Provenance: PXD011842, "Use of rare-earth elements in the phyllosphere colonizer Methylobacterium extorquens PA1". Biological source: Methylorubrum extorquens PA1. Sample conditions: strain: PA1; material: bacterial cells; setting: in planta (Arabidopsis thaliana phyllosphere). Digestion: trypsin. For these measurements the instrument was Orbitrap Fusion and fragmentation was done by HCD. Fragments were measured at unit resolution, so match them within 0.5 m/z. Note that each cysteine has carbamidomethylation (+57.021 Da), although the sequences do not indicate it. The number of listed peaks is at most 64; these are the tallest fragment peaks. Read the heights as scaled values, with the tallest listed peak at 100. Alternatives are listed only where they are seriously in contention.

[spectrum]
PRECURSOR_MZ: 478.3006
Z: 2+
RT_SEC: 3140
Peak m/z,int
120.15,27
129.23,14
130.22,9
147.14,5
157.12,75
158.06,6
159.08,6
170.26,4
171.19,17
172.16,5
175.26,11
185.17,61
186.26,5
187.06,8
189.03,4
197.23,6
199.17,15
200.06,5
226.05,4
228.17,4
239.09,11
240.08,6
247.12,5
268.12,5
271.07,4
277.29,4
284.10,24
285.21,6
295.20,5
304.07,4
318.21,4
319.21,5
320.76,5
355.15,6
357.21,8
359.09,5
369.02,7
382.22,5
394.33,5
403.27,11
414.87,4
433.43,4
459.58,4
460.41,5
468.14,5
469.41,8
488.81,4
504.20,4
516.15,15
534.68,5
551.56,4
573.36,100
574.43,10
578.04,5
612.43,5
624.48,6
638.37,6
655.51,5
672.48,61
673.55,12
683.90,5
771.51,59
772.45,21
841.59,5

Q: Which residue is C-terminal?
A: The residue is arginine (R).

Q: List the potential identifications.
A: AIVVGLVER (0.99)

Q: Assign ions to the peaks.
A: [(157.12, "a(2)"), (175.26, "y(1)"), (185.17, "b(2)"), (284.10, "b(3)"), (403.27, "y(3)"), (469.41, "parent-H2O²⁺"), (573.36, "y(5)"), (574.43, "y(5) 13C"), (624.48, "a(7)"), (655.51, "y(6)-NH3"), (672.48, "y(6)"), (673.55, "y(6) 13C"), (771.51, "y(7)"), (772.45, "y(7) 13C")]

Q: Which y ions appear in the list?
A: y1, y3, y5, y6 and y7.

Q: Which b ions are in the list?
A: b2 and b3.

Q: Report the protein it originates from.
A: Shikimate dehydrogenase (NADP(+)) (aroE, A0A2N9AUW1), residues 148 to 156.